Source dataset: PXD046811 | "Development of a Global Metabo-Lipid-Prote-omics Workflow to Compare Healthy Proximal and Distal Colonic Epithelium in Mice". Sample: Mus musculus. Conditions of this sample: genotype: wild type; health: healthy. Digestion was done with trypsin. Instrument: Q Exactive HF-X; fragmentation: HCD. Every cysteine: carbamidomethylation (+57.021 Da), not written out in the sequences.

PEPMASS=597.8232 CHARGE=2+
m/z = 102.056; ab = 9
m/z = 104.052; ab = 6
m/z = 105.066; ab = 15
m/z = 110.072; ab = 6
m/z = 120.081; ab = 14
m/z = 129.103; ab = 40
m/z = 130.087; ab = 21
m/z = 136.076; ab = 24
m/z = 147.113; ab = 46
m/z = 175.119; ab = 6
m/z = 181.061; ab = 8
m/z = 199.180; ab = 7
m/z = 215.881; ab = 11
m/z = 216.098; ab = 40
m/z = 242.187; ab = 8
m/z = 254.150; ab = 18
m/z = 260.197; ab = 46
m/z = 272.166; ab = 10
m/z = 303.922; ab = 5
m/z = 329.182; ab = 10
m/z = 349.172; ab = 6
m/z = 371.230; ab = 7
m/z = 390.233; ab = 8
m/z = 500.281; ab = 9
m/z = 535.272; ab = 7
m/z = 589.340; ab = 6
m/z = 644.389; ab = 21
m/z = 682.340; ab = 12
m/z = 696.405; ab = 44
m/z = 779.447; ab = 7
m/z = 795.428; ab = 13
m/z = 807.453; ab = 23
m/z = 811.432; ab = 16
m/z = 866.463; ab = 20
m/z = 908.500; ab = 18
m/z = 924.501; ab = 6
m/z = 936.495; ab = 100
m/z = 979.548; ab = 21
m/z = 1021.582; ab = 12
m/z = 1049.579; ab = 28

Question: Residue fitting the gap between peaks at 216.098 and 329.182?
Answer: The step is 113.084; leucine or isoleucine (L/I) has residue mass 113.084 and matches it.

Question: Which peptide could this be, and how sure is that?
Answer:
  SQLALFSVSDK [high]

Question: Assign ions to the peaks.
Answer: y1 at 147.113, y3 at 349.172, y5 at 535.272, y6 at 682.340, y7 at 795.428, y8 at 866.463, y9 at 979.548, b2 at 216.098, b3 at 329.182, y1-H2O at 129.103, y1-NH3 at 130.087, imm. F at 120.081

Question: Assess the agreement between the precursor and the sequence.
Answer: A theoretical m/z of 597.8219 puts the error at +2.2 ppm.